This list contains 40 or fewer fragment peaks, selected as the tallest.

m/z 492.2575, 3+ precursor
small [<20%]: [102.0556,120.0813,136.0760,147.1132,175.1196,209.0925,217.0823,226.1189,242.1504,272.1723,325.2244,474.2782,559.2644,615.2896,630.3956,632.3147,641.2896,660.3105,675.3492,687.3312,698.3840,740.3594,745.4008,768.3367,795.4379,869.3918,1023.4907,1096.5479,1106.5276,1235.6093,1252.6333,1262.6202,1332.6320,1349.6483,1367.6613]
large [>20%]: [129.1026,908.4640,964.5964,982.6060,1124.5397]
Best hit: KSASPSELNSPVMK
Chance of being right: 90%
Calculated mass: 1473.7497 Da; Mass error: +0.6 ppm; Intensity explained: 13%; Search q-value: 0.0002; Source protein: Flagellar attachment zone protein 1 conserved domain-containing protein (1F7.250, Q586D0); Species: Trypanosoma brucei; Precursor neutral mass: 1473.751 Da; Residues the ladder does not order: K1-E7, N9-S10, P11-M13
Marked peaks: 102.0556: imm. E, 129.1026: y1-H2O+, 147.1132: y1+, 474.2782: y4+, 675.3492: y6+, 687.3312: b7+

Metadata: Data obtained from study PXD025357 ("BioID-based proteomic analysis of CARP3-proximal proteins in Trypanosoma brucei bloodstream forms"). The specimen is from Trypanosoma brucei. Conditions of this sample: material: cells; time: bloodstream form. Peptides were produced with trypsin as the protease. For these measurements the instrument was Q Exactive. Note that fragments of known charge are reported as if singly charged.